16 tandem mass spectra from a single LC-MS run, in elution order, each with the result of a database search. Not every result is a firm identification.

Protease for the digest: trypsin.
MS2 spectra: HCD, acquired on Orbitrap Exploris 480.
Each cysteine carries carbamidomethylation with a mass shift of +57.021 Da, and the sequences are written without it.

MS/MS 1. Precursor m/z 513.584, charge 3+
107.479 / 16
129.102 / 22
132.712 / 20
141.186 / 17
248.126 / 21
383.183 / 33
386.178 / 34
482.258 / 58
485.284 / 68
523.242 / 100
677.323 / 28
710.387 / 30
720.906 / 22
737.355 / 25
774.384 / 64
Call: RNDHIEPPKGQM(+15.99)T, 0.85 / something else, 0.15
Modifications: oxidation on M12
Bond coverage: 4 of 12
Neutral mass: 1537.730 Da
Interpreted peaks:
523.242	b4
774.384	y7
386.178	b3
383.183	b6²⁺
710.387	y7-CH4SO
677.323	y6

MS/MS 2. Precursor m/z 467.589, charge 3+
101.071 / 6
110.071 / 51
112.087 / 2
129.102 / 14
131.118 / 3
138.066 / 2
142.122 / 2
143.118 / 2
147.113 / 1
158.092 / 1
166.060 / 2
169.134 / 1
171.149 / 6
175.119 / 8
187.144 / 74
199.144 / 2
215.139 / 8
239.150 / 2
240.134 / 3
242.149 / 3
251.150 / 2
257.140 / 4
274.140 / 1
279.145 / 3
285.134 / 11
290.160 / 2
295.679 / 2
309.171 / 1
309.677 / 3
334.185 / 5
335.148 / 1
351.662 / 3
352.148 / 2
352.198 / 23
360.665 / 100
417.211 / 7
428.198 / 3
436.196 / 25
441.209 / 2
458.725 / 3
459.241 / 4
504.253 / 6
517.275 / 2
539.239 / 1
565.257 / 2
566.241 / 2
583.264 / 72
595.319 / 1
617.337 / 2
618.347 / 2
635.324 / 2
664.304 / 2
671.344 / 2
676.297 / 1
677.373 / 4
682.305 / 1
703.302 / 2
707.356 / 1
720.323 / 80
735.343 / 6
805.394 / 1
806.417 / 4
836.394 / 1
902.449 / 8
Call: no reliable match
Neutral mass: 1399.745 Da

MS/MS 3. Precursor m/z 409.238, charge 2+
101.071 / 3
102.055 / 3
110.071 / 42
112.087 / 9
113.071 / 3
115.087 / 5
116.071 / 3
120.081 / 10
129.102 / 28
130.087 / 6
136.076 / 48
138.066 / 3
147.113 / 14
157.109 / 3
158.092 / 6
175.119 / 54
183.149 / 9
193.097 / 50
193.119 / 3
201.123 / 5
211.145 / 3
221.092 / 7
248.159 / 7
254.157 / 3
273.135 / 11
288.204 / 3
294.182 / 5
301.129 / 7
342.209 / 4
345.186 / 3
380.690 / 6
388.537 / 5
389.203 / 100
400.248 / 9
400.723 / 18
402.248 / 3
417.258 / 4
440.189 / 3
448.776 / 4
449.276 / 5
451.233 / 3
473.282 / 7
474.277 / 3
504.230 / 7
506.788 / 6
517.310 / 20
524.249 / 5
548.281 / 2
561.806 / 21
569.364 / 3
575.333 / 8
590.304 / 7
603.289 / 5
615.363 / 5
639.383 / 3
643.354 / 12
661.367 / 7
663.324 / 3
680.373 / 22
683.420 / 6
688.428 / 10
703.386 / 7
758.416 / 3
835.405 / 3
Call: unidentified
Neutral mass: 816.461 Da

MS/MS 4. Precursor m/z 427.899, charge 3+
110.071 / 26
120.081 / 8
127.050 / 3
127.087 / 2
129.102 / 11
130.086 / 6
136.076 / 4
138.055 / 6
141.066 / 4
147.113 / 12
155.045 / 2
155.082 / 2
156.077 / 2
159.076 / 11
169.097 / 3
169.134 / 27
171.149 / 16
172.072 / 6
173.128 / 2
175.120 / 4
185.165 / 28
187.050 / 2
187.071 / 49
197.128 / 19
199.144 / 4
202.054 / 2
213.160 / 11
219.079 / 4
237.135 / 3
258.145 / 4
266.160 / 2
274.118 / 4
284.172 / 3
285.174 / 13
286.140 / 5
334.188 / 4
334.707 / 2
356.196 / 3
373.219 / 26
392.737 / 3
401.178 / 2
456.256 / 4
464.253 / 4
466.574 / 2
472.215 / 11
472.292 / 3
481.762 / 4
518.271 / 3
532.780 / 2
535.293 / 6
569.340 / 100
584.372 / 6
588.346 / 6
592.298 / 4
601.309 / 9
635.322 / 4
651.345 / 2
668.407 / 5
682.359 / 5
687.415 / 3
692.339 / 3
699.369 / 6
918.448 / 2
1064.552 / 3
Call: no peptide assigned
Neutral mass: 1280.675 Da

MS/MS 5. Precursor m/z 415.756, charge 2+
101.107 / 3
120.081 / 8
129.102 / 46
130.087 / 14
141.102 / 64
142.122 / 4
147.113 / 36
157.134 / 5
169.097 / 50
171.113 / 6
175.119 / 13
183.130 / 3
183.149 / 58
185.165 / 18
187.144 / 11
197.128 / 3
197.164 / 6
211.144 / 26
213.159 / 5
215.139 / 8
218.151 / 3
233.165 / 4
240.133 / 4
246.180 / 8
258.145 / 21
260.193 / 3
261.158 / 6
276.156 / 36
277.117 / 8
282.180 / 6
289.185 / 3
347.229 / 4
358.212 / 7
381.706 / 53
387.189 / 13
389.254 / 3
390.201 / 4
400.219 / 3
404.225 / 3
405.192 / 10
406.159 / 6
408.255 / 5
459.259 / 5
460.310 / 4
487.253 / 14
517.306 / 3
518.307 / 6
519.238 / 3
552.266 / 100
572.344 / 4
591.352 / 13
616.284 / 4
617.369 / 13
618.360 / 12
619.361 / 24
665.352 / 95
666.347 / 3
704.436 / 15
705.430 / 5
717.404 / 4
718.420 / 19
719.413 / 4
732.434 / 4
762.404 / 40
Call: none found
Neutral mass: 829.497 Da

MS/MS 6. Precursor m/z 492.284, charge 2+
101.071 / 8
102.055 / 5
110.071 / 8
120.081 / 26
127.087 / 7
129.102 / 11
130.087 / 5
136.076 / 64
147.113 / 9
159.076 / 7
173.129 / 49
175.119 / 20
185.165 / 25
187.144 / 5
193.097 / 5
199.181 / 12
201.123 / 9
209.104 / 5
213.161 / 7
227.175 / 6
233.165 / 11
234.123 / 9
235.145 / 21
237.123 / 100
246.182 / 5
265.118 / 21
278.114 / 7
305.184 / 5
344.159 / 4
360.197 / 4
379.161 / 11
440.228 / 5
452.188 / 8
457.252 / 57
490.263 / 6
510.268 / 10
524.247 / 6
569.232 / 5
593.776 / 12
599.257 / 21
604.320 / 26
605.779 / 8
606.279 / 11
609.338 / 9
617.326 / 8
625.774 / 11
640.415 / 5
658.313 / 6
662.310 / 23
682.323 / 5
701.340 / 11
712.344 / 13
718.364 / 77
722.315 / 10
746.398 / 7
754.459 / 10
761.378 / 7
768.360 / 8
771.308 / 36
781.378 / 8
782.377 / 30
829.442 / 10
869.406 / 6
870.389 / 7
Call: KGILDPQGR, 0.45 / something else, 0.55
Neutral mass: 982.553 Da
Interpreted peaks:
457.252	y4
175.119	y1
101.071	immonium Q
440.228	y4-NH3
360.197	y3
Likely also present: HAGGEFLVGDGQTGK (3+, m/z 491.58): y1 147.113, b2 209.104, y3 305.184, b5 452.188, y5 490.263, b6 599.257, y7 662.310, b7 712.344, y8 761.378

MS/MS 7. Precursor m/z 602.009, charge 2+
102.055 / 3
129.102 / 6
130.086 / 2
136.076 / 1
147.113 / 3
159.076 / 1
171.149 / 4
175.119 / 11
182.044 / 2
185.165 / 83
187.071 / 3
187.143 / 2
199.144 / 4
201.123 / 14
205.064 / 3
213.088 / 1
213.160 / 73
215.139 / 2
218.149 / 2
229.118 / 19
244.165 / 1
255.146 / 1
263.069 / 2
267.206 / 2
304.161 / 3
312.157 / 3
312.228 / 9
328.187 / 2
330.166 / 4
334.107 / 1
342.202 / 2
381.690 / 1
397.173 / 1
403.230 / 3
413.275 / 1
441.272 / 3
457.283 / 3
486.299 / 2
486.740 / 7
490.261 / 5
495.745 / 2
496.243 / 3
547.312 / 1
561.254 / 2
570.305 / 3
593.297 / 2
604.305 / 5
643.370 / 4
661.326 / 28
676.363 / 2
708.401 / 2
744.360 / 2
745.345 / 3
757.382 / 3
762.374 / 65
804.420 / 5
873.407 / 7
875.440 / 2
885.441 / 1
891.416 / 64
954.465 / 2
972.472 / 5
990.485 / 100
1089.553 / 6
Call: no peptide assigned
Neutral mass: 1202.003 Da
Part of the spectrum fits: LVVETGNSVER (2+, m/z 601.82): y1 175.119, b2 213.160, y2 304.161, b3 312.228, y3 403.230, b4 441.272, y4 490.261, y5 604.305, y6 661.326, y7 762.374, y8 891.416, y9 990.485, y10 1089.553

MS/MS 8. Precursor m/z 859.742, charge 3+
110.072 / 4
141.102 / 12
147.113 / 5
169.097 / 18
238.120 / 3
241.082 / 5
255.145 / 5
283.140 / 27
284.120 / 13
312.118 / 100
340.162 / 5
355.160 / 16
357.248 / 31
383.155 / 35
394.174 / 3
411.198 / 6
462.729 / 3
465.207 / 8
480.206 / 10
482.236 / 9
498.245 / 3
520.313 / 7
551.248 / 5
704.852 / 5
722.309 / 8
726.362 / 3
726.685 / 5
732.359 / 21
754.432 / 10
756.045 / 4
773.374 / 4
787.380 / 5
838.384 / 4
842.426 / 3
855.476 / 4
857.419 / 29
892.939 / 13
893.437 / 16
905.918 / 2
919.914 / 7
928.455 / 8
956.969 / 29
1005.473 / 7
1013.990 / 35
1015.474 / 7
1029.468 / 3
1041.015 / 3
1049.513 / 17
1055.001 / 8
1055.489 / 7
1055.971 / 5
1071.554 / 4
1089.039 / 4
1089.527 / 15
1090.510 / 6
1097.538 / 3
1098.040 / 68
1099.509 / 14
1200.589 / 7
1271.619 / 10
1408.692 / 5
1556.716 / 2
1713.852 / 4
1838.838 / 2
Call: no reliable match
Neutral mass: 2576.204 Da

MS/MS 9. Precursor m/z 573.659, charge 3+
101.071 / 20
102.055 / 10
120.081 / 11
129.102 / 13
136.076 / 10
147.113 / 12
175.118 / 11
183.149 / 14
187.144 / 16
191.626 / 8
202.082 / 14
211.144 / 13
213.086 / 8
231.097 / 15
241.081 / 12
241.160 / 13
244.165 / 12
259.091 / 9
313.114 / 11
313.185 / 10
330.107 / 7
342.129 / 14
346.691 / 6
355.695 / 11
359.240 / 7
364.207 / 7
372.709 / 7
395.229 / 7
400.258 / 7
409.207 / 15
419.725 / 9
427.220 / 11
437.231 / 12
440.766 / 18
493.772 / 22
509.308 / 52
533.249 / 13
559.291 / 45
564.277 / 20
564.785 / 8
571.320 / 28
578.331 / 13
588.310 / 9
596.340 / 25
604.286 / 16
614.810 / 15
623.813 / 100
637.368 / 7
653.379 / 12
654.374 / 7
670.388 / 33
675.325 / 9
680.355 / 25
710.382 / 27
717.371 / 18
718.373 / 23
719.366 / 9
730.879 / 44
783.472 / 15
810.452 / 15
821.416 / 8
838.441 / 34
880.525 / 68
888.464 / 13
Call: no reliable match
Neutral mass: 1717.955 Da

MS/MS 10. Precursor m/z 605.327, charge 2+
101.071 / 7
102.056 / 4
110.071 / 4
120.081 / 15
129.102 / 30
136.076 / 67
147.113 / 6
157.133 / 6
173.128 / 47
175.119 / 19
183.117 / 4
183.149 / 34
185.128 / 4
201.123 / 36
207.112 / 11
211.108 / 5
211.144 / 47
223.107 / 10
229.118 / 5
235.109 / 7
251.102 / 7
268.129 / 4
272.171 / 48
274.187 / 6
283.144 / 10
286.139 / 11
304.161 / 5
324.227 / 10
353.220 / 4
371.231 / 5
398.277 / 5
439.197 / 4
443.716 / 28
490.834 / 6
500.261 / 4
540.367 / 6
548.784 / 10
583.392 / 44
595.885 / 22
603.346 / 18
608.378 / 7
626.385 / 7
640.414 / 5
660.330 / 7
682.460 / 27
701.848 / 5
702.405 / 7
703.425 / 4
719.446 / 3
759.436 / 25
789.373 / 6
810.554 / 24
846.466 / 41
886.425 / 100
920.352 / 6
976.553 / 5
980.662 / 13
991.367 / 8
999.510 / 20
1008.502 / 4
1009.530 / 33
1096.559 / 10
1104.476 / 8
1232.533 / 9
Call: SLYSGVSLEVR, 0.95
Modifications: none
Bond coverage: 6 of 10
Neutral mass: 1208.639 Da
Interpreted peaks:
136.076	immonium Y
173.128	a2
846.466	y8
201.123	b2
1009.530	y9
759.436	y7
175.119	y1
603.346	y5
274.187	y2
102.056	immonium E
Likely also present: IPLPELNEER (2+, m/z 605.33): b2 211.144, y2 304.161, b3 324.227, y5 660.330, y6 789.373, y7 886.425, y8 999.510, y9 1096.559

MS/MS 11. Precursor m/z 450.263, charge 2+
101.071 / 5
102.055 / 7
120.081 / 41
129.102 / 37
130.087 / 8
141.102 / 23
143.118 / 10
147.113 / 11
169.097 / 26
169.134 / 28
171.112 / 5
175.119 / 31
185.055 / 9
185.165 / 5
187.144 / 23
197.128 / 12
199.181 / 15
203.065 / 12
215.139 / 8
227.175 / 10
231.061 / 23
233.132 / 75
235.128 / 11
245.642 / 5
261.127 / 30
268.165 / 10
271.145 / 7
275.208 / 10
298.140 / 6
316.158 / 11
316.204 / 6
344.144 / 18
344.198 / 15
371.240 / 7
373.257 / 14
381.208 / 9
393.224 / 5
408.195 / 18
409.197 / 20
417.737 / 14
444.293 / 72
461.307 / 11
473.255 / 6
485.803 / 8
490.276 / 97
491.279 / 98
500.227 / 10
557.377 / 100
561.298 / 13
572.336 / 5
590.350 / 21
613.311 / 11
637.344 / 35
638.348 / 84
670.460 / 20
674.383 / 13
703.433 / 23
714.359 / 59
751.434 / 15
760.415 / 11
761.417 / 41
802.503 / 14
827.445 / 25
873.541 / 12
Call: no peptide assigned
Neutral mass: 898.511 Da
Part of the spectrum fits: TIRPMDLPAVIESVKK (4+, m/z 450.01): y1 147.113, b2 215.139, y2 275.208, b3 371.240, y4 461.307, y5 590.350, y6 703.433, b6 714.359, y7 802.503, b7 827.445, y8 873.541

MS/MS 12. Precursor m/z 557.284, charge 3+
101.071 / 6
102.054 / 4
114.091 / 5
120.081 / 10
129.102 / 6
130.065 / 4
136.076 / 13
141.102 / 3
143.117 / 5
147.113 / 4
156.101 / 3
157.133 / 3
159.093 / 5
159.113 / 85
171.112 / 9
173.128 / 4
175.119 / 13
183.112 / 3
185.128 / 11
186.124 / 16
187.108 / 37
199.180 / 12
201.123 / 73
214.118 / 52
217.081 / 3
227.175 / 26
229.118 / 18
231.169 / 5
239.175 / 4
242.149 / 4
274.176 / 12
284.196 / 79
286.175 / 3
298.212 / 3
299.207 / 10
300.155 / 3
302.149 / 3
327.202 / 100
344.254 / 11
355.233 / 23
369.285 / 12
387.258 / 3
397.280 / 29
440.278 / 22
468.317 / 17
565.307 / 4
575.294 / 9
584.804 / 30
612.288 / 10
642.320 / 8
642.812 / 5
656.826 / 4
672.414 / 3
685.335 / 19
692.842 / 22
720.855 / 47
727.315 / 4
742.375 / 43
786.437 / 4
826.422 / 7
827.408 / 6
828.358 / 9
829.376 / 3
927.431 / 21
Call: SVVTDWRPGDPVWR, 0.80 / something else, 0.20
Neutral mass: 1668.830 Da
Interpreted peaks:
159.113	a2
742.375	y12²⁺
187.108	b2
584.804	y9²⁺
692.842	y11²⁺
175.119	y1
642.320	y10²⁺
826.422	y7
827.408	b7-NH3
159.093	immonium W
286.175	b3

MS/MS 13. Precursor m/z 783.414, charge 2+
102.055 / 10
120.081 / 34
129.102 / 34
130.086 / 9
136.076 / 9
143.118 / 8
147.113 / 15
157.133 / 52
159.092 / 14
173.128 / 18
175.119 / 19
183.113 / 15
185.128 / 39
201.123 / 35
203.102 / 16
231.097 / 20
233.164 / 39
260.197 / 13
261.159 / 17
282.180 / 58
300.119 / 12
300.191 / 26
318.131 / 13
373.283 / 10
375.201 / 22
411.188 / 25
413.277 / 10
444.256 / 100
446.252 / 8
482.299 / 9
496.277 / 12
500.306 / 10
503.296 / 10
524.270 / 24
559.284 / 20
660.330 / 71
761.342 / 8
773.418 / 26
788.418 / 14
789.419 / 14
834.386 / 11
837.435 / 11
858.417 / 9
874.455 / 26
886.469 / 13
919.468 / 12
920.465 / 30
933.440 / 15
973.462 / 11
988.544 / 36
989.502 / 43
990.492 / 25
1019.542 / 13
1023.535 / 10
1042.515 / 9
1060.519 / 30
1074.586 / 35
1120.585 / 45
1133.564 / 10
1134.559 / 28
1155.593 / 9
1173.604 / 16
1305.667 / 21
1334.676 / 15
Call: FLNAPSVDDIVFTK, 0.85 / something else, 0.15
Modifications: none
Bond coverage: 6 of 13
Neutral mass: 1564.813 Da
Interpreted peaks:
1120.585	y10
233.164	a2
129.102	y1-H2O
120.081	immonium F
375.201	b3
1305.667	y12
261.159	b2
1173.604	y11-H2O
147.113	y1
919.468	y8-NH3
837.435	y7
1023.535	y9
130.086	y1-NH3
Likely also present: VTVISPGTTTSELADTITDPTAR (3+, m/z 782.74): y1 175.119, b2 201.123, b3 300.191, b4 413.277, y4 444.256, b5 500.306, y5 559.284, y6 660.330, y7 773.418

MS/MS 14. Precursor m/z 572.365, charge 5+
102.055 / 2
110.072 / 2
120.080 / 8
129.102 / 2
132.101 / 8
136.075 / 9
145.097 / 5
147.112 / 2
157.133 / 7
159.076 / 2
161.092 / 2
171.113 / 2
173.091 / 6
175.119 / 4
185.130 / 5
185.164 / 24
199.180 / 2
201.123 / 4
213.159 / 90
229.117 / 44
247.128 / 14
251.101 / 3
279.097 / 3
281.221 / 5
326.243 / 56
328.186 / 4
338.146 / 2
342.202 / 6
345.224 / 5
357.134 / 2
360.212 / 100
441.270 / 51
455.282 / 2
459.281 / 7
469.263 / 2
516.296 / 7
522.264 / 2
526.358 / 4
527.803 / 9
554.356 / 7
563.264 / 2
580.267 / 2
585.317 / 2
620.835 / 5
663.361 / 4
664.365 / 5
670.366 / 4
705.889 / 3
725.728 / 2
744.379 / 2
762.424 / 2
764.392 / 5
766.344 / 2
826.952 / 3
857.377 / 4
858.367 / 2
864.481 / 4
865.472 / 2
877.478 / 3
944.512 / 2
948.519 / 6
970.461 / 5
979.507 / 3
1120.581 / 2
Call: not identified
Neutral mass: 2856.789 Da
Part of the spectrum fits: IAAEHLELAVADPDRLLDGIR (4+, m/z 572.56): y1 175.119, b2 185.130, y3 345.224, b5 522.264, b7 764.392, b8 877.478, b9 948.519

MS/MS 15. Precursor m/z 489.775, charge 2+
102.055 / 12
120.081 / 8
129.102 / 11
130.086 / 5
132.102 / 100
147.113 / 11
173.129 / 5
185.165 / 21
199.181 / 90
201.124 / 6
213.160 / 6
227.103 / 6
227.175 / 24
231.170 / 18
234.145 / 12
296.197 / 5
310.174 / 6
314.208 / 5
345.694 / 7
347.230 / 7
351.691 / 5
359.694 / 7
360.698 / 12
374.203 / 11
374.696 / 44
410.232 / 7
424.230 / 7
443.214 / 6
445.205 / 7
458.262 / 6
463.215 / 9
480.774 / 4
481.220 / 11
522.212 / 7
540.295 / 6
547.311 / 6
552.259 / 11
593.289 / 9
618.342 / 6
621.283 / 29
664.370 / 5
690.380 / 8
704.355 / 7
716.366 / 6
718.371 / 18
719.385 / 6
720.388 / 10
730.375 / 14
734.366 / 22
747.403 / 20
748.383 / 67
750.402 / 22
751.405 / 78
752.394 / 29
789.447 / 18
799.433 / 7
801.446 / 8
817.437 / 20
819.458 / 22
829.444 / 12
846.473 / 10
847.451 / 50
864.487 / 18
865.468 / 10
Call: none found
Neutral mass: 977.535 Da

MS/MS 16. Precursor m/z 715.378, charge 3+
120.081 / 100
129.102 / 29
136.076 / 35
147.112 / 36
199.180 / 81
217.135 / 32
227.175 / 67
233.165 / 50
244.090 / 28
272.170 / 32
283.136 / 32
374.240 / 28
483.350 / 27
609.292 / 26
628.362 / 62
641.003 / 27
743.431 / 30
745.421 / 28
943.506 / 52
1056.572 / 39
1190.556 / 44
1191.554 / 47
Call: not identified
Neutral mass: 2143.112 Da